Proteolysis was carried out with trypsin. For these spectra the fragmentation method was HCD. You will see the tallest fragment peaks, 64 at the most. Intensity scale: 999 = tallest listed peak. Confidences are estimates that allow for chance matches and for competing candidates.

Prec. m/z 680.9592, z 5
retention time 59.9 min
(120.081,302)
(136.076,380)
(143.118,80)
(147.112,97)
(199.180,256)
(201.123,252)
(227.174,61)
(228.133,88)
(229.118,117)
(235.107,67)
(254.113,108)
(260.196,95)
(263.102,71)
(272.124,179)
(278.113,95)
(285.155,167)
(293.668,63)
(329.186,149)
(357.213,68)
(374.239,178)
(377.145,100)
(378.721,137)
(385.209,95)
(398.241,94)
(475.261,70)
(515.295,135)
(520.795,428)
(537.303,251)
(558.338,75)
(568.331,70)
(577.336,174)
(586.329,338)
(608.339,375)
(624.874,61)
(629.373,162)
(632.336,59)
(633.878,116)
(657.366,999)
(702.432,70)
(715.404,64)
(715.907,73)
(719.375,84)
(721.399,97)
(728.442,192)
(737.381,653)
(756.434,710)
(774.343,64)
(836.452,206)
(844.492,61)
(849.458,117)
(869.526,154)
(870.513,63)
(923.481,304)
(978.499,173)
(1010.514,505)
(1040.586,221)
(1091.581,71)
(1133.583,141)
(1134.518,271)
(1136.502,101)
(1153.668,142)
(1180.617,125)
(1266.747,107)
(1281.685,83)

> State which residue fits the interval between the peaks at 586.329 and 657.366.
Measured gap 71.037 versus residue mass 71.037: a match to alanine (A).

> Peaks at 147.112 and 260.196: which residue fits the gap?
That is a gap of 113.084, so it matches leucine or isoleucine (L/I) (residue mass 113.084).

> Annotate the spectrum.
* 147.112 = y(1) +K
* 260.196 = y(2) +I
* 374.239 = y(3) +N
* 537.303 = y(4) +Y
* 608.339 = y(5) +A
* 737.381 = y(6) +E
* 836.452 = y(7) +V
* 923.481 = y(8) +S
* 1010.514 = y(9) +S
* 1180.617 = y(11) +GL
* 515.295 = b(5)
* 586.329 = b(6) +A
* 293.668 = b(6)++
* 657.366 = b(7) +A
* 329.186 = b(7)++
* 756.434 = b(8) +V
* 378.721 = b(8)++
* 869.526 = b(9) +L
* 1040.586 = b(11) +NG
* 520.795 = b(11)++
* 1153.668 = b(12) +L
* 577.336 = b(12)++
* 1266.747 = b(13) +L
* 633.878 = b(13)++
* 715.404 = b(14)++ +Y
* 357.213 = y(3)-NH3
* 719.375 = y(6)-H2O
* 632.336 = y(12)-H2O++
* 285.155 = b(6)-NH3++
* 624.874 = b(13)-H2O++
* 558.338 = a(6)
* 629.373 = a(7)
* 728.442 = a(8)
* 199.180 = int(LL-CO)
* 201.123 = int(LS)
* 227.174 = int(LL)
* 228.133 = int(LN)
* 229.118 = int(VE)
* 235.107 = int(YA)
* 263.102 = int(FD)
* 278.113 = int(YN)
* 377.145 = int(GGFD)
* 398.241 = int(AVLN)
* 120.081 = F immonium
* 136.076 = Y immonium
* 715.907 = b(14)++ 13C

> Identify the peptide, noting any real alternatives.
RSTLGAAVLNGLLYAVGGFDGSTGLSSVEAYNIK - 99%

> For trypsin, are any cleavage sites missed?
No cut occurred after R1, so the count is 1.

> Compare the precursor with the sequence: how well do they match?
A theoretical m/z of 680.9608 puts the error at -2.3 ppm.

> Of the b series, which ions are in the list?
b5, b6, b7, b8, b9, b11, b12, b13 and b14.

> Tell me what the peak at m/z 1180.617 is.
m/z 1180.617 is labelled y(11), which refers to the last 11 residues (GLSSVEAYNIK), charge 1+.